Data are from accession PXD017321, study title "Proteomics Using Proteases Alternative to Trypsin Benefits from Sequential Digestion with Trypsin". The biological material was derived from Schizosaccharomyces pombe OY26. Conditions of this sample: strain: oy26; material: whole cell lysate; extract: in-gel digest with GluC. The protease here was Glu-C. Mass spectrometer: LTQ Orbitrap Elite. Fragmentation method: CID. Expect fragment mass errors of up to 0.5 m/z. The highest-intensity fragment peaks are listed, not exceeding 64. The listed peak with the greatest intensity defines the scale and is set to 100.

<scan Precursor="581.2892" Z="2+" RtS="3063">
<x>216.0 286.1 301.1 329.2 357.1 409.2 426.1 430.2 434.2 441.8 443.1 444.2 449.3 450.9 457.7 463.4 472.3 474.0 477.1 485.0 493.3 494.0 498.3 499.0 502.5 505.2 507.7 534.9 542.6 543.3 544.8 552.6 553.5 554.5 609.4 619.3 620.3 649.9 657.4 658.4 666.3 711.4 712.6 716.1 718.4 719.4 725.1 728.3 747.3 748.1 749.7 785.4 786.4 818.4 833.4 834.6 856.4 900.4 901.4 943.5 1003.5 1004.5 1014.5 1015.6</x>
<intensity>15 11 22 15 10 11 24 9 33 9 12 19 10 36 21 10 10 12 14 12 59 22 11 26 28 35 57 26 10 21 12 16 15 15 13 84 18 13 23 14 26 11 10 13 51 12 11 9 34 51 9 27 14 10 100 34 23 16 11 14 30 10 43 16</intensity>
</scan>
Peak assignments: [(216.0, "b(3)"), (301.1, "a(4) or y(6)-H2O++"), (329.2, "b(4)"), (426.1, "b(5)-H2O"), (434.2, "y(4)"), (444.2, "b(5)"), (474.0, "y(9)++"), (502.5, "y(10)++"), (505.2, "y(5)"), (507.7, "b(11)++"), (543.3, "b(6)"), (619.3, "y(6)"), (620.3, "y(6) 13C"), (657.4, "b(7)"), (718.4, "y(7)"), (719.4, "y(7) 13C"), (728.3, "b(8)"), (833.4, "y(8)"), (834.6, "y(8) 13C"), (856.4, "b(9)"), (943.5, "b(10)"), (1003.5, "y(10)"), (1004.5, "y(10) 13C"), (1014.5, "b(11)"), (1015.6, "b(11) 13C")]
What it could be:
1) SAGLDVNAKSAE (prob. 0.99)
Formula: C47H80N14O20; Calculated mass: 1160.5673 Da; Explained intensity: 53%; Bond coverage: 10 of 11; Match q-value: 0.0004; Protein: Protein CASP (coy1, O59795); Position in protein: 224-235; Measured neutral mass: 1160.564 Da; Order not fixed by the main ion series: S1-A2